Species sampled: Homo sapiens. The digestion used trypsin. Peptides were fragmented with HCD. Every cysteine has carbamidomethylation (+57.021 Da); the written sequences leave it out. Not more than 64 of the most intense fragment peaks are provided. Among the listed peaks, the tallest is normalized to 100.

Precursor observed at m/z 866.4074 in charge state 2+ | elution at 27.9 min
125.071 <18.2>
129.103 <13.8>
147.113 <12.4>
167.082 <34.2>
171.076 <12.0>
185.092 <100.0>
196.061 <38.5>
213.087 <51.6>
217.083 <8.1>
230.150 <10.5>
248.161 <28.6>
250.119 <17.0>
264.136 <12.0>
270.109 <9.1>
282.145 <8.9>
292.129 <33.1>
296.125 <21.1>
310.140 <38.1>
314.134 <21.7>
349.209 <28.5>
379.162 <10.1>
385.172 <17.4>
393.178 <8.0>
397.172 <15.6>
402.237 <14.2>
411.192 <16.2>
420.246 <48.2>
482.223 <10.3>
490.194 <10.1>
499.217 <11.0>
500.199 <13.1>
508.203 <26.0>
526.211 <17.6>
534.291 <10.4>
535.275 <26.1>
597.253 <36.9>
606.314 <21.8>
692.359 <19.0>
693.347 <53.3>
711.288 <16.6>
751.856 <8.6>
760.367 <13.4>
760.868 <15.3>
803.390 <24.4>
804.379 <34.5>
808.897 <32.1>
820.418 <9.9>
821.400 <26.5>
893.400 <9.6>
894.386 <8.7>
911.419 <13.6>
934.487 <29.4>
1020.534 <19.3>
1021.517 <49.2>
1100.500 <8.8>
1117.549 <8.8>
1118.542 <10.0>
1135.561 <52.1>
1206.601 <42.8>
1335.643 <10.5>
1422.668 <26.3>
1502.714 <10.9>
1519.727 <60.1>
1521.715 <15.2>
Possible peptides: {"DPPSEANSIQSAN[Deamidated]ATTK": "confident, 99%"}
Modifications: deamidation on N13
Calculated mass: 1730.7959 Da
Share of listed intensity explained: 80%
Bond coverage: 16 of 16
Neutral mass: 1730.800 Da
Order taken from the database: none
Fragment annotation: 147.113 (y1); 248.161 (y2); 349.209 (y3); 420.246 (y4); 535.275 (y5); 606.314 (y6); 693.347 (y7); 821.400 (y8); 934.487 (y9); 1021.517 (y10); 1135.561 (y11); 1206.601 (y12); 1335.643 (y13); 1422.668 (y14); 1519.727 (y15); 760.367 (y15++); 808.897 (y16++); 213.087 (b2); 310.140 (b3); 397.172 (b4); 526.211 (b5); 597.253 (b6); 911.419 (b9); 129.103 (y1-H2O); 230.150 (y2-H2O); 402.237 (y4-H2O); 803.390 (y8-H2O); 804.379 (y8-NH3); 1117.549 (y11-H2O); 1118.542 (y11-NH3); 751.856 (y15-NH3++); 292.129 (b3-H2O); 379.162 (b4-H2O); 508.203 (b5-H2O); 893.400 (b9-H2O); 894.386 (b9-NH3); 185.092 (a2); 282.145 (a3); 217.083 (SE internal); 296.125 (PSE-H2O internal); 314.134 (PSE internal); 385.172 (PSEA internal); 482.223 (PPSEA internal); 499.217 (PSEAN internal); 760.868 (y15++ isotope)